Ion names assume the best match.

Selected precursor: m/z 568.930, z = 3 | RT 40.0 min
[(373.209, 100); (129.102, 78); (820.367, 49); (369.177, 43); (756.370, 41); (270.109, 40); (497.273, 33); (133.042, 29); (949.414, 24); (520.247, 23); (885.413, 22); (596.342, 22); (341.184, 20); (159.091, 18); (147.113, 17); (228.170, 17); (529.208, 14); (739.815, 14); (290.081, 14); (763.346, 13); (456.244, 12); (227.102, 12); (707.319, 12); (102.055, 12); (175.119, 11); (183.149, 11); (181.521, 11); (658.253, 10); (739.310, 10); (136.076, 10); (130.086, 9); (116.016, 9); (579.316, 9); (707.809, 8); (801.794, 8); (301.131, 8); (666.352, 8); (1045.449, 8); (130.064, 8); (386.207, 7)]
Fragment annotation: 147.113 = y1 | 373.209 = y3 | 520.247 = y4 | 763.346 = y6 | 820.367 = y7 | 949.414 = y8 | 739.310 = y13²⁺ | 228.170 = b2 | 497.273 = b5 | 596.342 = b6 | 756.370 = b7 | 885.413 = b8 | 129.102 = y1-H2O | 130.086 = y1-NH3 | 456.244 = y4-CH4SO | 1045.449 = y9-CH4SO | 579.316 = b6-NH3 | 227.102 = internal-PE | 270.109 = internal-PGD | 290.081 = internal-C(cam)E | 301.131 = internal-GGW | 369.177 = internal-VPGD | 529.208 = internal-PGDVC(cam) | 658.253 = internal-PGDVC(cam)E | 102.055 = imm E | 133.042 = imm C(cam) | 159.091 = imm W | 739.815 = y13²⁺ iso1
Top candidate: KVPGDVC(cam)EGGWM(ox)PEK [99%]
Chemical formula: C73H113N19O24S2
Calculated mass: 1703.7647 Da
Intensity explained: 85%
Cleavages seen: 9 of 14
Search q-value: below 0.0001
Order not fixed by the main ion series: K1-V2, P3-D5, G10-W11, P13-E14

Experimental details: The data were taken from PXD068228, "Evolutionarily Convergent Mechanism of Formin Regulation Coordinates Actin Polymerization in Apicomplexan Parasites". The material is from Toxoplasma gondii ME49. Conditions of this sample: strain: ME49; extract: in-gel tryptic digest. Protease: trypsin. Instrument for these spectra: Orbitrap Eclipse.